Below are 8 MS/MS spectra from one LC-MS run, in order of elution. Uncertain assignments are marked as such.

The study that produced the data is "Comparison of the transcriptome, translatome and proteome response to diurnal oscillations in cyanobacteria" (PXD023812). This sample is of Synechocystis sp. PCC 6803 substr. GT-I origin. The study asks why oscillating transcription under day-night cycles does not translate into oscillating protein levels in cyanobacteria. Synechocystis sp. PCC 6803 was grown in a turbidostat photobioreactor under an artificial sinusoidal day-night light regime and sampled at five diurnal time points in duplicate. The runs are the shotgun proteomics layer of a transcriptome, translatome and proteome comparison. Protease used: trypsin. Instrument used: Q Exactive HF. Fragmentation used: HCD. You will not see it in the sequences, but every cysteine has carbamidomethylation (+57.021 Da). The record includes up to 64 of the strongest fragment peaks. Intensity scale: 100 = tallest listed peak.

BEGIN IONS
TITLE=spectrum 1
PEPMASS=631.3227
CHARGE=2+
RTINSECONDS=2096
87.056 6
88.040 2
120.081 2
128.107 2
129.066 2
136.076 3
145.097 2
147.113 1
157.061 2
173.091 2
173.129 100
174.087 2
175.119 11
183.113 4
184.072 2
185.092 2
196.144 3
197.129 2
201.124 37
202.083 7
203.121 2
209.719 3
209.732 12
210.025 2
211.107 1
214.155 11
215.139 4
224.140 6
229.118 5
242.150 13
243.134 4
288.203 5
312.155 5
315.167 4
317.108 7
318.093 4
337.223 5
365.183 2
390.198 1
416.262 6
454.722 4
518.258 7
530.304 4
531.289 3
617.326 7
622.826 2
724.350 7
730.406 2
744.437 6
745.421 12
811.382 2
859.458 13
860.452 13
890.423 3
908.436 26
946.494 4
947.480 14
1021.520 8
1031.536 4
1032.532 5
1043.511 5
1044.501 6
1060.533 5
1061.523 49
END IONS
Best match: SINSDITN(deam)QIR, 90%
Molecular formula: C51H88N16O21
Backbone bonds with an ion: 8 of 10
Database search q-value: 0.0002
Order not shown by the fragments: S1-I2, I6-T7
Peak assignments: y1 (175.119) | y2 (288.203) | y3 (416.262) | y4 (531.289) | y6 (745.421) | y7 (860.452) | y8 (947.480) | y9 (1061.523) | b2 (201.124) | b3 (315.167) | y9-H2O (1043.511) | y9-NH3 (1044.501) | b2-H2O (183.113) | a2 (173.129) | internal-NS-CO (174.087) | internal-NS-H2O (184.072) | internal-IT-H2O (197.129) | internal-NS (202.083) | internal-QI-CO (214.155) | internal-IT (215.139) | internal-DI (229.118) | internal-QI (242.150) | internal-NSD (317.108) | immonium N (87.056) | immonium D (88.040)

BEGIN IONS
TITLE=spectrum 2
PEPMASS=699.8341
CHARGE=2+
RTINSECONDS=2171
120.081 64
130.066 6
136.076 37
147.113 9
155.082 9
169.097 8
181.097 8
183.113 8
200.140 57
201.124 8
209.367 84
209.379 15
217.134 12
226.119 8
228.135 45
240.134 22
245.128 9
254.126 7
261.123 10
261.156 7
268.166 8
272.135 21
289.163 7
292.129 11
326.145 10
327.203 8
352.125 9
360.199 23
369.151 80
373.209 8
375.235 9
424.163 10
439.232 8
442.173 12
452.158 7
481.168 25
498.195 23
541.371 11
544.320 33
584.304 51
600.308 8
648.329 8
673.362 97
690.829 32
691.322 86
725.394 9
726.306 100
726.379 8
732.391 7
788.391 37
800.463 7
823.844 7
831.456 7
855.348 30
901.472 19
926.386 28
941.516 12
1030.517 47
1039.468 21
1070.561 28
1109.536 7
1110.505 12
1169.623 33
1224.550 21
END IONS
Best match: RN(-nh3)DEIDEALANR, 65%
Peak assignments: y2 (289.163) | y3 (360.199) | y5 (544.320) | y6 (673.362) | y7 (788.391) | y8 (901.472) | y9 (1030.517) | b2 (254.126) | b3 (369.151) | b4 (498.195) | b6 (726.306) | b7 (855.348) | b8 (926.386) | b9 (1039.468) | b10 (1110.505) | b11 (1224.550) | y2-NH3 (272.135) | b3-NH3 (352.125) | b4-NH3 (481.168) | parent-H2O(2+) (690.829) | parent-NH3(2+) (691.322)

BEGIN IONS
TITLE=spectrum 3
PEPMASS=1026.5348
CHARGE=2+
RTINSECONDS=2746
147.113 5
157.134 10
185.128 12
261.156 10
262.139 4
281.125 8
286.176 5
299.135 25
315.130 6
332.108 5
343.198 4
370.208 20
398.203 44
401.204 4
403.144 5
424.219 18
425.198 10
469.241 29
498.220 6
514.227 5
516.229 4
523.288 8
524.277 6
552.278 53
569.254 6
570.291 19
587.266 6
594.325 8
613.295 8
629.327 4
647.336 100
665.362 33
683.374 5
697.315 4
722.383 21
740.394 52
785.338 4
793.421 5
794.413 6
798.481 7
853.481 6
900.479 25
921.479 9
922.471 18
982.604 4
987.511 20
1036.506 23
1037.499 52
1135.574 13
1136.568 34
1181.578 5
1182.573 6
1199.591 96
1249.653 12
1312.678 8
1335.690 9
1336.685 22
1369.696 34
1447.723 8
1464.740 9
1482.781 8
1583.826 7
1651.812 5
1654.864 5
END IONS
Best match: (+26)-AGSGVATLGLPDSPGVPSNTTK, 85%
Backbone bonds with an ion: 12 of 21
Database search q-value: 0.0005
Order not shown by the fragments: A1-G4, P11-D12, G15-V16, P17-T21
Peak assignments: y1 (147.113) | y6 (647.336) | y9 (900.479) | y10 (987.511) | y12 (1199.591) | y13 (1312.678) | y14 (1369.696) | y15 (1482.781) | y16 (1583.826) | y17 (1654.864) | b4 (299.135) | b5 (398.203) | b6 (469.241) | b7 (570.291) | b8 (683.374) | b9 (740.394) | b10 (853.481) | b14 (1249.653) | y6-H2O (629.327) | y12-H2O (1181.578) | y12-NH3 (1182.573) | b4-H2O (281.125) | b7-H2O (552.278) | b8-H2O (665.362) | b9-H2O (722.383) | a5 (370.208) | internal-ATL (286.176) | internal-ATLG (343.198)

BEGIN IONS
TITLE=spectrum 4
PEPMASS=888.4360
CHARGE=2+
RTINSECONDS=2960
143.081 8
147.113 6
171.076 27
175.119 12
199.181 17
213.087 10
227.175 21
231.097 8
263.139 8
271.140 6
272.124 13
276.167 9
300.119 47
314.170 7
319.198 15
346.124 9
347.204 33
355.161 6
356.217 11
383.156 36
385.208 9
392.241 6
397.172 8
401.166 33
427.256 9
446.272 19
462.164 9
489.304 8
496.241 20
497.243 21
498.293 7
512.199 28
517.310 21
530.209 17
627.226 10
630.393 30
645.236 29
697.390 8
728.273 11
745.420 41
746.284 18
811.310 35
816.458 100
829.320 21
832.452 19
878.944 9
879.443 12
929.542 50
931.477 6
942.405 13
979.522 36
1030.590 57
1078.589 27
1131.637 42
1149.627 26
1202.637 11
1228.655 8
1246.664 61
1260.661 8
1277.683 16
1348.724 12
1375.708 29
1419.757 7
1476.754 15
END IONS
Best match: (+26)-SGETEDTTIADLAVATR, 85%
Backbone bonds with an ion: 15 of 16
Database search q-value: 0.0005
Order not shown by the fragments: S1-G2
Peak assignments: y1 (175.119) | y2 (276.167) | y3 (347.204) | y4 (446.272) | y5 (517.310) | y6 (630.393) | y7 (745.420) | y8 (816.458) | y9 (929.542) | y10 (1030.590) | y11 (1131.637) | y12 (1246.664) | y13 (1375.708) | y14 (1476.754) | b2 (171.076) | b3 (300.119) | b4 (401.166) | b5 (530.209) | b6 (645.236) | b7 (746.284) | y12-H2O (1228.655) | b4-H2O (383.156) | b5-H2O (512.199) | b6-H2O (627.226) | b7-H2O (728.273) | b8-H2O (829.320) | b9-H2O (942.405) | a2 (143.081) | a3 (272.124) | internal-ET-H2O (213.087) | internal-ET (231.097) | internal-TED (346.124)

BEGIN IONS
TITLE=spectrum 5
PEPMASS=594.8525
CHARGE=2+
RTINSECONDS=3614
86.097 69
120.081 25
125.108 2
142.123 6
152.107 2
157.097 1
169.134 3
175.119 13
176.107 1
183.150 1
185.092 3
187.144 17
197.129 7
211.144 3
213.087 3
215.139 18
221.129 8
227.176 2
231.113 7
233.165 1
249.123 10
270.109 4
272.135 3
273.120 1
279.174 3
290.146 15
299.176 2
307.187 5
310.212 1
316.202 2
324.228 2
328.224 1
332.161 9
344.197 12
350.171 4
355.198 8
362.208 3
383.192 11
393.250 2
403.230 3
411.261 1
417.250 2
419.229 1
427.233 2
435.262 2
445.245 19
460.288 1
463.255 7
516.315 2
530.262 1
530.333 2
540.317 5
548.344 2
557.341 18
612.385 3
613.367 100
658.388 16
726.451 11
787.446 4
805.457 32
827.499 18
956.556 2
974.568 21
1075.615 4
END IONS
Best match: LTFTIPLIN(deam)R, 99%
Molecular formula: C56H93N13O15
Backbone bonds with an ion: 9 of 9
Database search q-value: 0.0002
Order not shown by the fragments: none
Peak assignments: y1 (175.119) | y2 (290.146) | y3 (403.230) | y4 (516.315) | y5 (613.367) | y5(2+) (307.187) | y6 (726.451) | y7 (827.499) | y8 (974.568) | y9 (1075.615) | b2 (215.139) | b3 (362.208) | b4 (463.255) | y2-H2O (272.135) | y2-NH3 (273.120) | y8-H2O (956.556) | b2-H2O (197.129) | b3-H2O (344.197) | b4-H2O (445.245) | a2 (187.144) | a4 (435.262) | internal-IP-CO (183.150) | internal-IP (211.144) | internal-TF-CO (221.129) | internal-LI (227.176) | internal-TF-H2O (231.113) | internal-TF (249.123) | internal-IPL (324.228) | internal-TFT-H2O (332.161) | internal-TFT (350.171) | immonium L/I (86.097) | immonium F (120.081)

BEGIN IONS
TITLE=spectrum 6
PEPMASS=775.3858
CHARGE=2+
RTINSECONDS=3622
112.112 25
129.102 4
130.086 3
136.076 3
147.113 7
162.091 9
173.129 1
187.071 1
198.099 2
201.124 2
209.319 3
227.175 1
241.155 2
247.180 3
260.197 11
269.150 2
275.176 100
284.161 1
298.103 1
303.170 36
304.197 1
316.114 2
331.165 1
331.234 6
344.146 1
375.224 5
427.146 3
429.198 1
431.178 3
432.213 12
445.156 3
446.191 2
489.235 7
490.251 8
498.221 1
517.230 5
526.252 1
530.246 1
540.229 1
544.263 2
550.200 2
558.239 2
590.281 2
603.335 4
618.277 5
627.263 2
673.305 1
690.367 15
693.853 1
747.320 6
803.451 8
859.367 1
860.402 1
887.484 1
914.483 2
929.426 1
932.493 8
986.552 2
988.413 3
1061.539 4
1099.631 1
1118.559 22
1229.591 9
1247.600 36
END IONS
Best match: (+26)-YLEGEEISIDDIK, 60%
Peak assignments: y1 (147.113) | y2 (260.197) | y3 (375.224) | y4 (490.251) | y5 (603.335) | y6 (690.367) | y7 (803.451) | y8 (932.493) | y9 (1061.539) | y10 (1118.559) | y11 (1247.600) | b2 (303.170) | b3 (432.213) | b4 (489.235) | b5 (618.277) | b6 (747.320) | b7 (860.402) | y1-H2O (129.102) | y1-NH3 (130.086) | y8-H2O (914.483) | y11-H2O (1229.591) | b8-H2O (929.426) | a1 (162.091) | a2 (275.176) | a5 (590.281) | internal-IS-CO (173.129) | internal-EG (187.071) | internal-IS (201.124) | internal-EGE-H2O (298.103) | internal-EGE (316.114) | internal-IDD (344.146) | internal-LEGE (429.198) | internal-SIDD (431.178) | internal-EGEE (445.156) | immonium Y (136.076)

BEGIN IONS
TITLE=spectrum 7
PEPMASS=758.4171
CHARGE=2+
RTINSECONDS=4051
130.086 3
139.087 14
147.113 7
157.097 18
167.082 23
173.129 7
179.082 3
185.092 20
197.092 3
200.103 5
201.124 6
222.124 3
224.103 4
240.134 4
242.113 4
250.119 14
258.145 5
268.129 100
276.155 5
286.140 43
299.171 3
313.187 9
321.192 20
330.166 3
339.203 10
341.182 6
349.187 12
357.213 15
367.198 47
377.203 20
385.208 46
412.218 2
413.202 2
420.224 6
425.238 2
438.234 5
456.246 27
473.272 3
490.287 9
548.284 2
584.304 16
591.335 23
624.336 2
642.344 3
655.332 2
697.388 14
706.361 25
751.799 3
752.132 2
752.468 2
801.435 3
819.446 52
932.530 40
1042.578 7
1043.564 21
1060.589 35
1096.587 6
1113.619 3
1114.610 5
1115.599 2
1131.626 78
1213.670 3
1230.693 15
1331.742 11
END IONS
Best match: (+26)-ASTVAQIIDTLTEK, 90%
Backbone bonds with an ion: 12 of 13
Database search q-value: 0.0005
Order not shown by the fragments: A1-S2
Peak assignments: y1 (147.113) | y2 (276.155) | y3 (377.203) | y4 (490.287) | y5 (591.335) | y6 (706.361) | y7 (819.446) | y8 (932.530) | y9 (1060.589) | y10 (1131.626) | y11 (1230.693) | y12 (1331.742) | b2 (185.092) | b3 (286.140) | b4 (385.208) | b5 (456.246) | b6 (584.304) | b7 (697.388) | y1-NH3 (130.086) | y7-H2O (801.435) | y9-H2O (1042.578) | y9-NH3 (1043.564) | y10-H2O (1113.619) | y11-NH3 (1213.670) | b2-H2O (167.082) | b3-H2O (268.129) | b4-H2O (367.198) | b5-H2O (438.234) | a2 (157.097) | a3 (258.145) | a4 (357.213) | internal-TV-CO (173.129) | internal-AQ (200.103) | internal-TV (201.124) | internal-VAQ (299.171) | internal-AQI (313.187) | internal-IDT (330.166)

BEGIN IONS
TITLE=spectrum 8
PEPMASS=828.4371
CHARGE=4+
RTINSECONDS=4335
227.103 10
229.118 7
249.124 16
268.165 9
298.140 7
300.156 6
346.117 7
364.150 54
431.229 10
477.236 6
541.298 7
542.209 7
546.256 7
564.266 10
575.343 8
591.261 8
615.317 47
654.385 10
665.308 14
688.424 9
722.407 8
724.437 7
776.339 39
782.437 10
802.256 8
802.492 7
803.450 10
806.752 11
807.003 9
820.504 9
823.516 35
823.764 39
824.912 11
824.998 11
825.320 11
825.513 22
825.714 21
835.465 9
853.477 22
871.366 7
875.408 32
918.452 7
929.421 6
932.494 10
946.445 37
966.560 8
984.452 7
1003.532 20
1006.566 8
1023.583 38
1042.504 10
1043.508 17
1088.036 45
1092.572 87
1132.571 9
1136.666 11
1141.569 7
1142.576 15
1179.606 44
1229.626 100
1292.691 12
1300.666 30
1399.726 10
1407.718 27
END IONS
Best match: EVALQLQALGIPGLYCGQVAPEGE(me)DLTDIVK, 60%; or EVALQLQALGIPGLYCGQVAPE(me)GEDLTDIVK, 15%
Same sequence; the site is what is uncertain.
Peak assignments (top candidate): y5 (575.343) | y6 (688.424) | y7 (803.450) | y9 (1003.532) | y10 (1132.571) | y11 (1229.626) | y11(2+) (615.317) | y12 (1300.666) | y13 (1399.726) | y20(2+) (1088.036) | b2 (229.118) | b3 (300.156) | b5 (541.298) | b6 (654.385) | b7 (782.437) | b8 (853.477) | b9 (966.560) | b10 (1023.583) | b11 (1136.666) | b8-H2O (835.465) | b10-NH3 (1006.566) | internal-GIP (268.165) | internal-APE (298.140) | internal-CGQ (346.117) | internal-PGLY (431.229) | internal-PEGE(me)D (542.209) | internal-PGLYC (591.261)